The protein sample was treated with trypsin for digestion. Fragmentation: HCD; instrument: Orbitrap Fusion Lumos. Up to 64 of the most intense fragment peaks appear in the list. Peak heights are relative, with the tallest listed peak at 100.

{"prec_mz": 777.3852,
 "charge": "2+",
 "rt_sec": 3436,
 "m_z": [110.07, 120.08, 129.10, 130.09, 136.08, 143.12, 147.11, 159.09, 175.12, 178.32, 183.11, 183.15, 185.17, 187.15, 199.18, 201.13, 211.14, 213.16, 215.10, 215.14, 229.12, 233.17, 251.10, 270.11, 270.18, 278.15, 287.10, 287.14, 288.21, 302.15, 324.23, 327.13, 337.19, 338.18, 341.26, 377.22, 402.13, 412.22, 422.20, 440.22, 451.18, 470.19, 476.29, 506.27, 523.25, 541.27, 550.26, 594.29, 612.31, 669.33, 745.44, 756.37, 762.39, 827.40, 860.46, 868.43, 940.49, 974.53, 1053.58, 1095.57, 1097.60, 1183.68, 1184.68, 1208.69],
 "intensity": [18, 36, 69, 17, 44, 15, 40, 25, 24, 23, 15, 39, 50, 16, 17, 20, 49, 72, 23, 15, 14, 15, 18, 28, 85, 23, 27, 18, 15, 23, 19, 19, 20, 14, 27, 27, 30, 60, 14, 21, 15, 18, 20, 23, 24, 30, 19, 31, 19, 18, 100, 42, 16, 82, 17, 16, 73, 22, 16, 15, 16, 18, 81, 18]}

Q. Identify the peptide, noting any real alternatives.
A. VDGNDLLASYEVMK (confidence 99%)

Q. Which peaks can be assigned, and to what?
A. 129.10 is y(1)-H2O; 130.09 is y(1)-NH3; 136.08 is immonium Y; 147.11 is y(1); 215.10 is b(2); 278.15 is y(2); 287.10 is internal DGN; 377.22 is y(3); 402.13 is internal DGND; 451.18 is internal ASYE; 506.27 is y(4); 669.33 is y(5); 756.37 is y(6); 827.40 is y(7); 940.49 is y(8); 1053.58 is y(9)

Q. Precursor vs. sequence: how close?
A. Expected m/z 777.3794; deviation +7.4 ppm.

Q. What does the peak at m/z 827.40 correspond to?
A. Peak at m/z 827.40, assigned y(7): the last 7 residues (ASYEVMK), charge 1+.

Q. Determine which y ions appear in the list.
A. y1, y2, y3, y4, y5, y6, y7, y8 and y9.

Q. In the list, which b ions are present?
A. b2.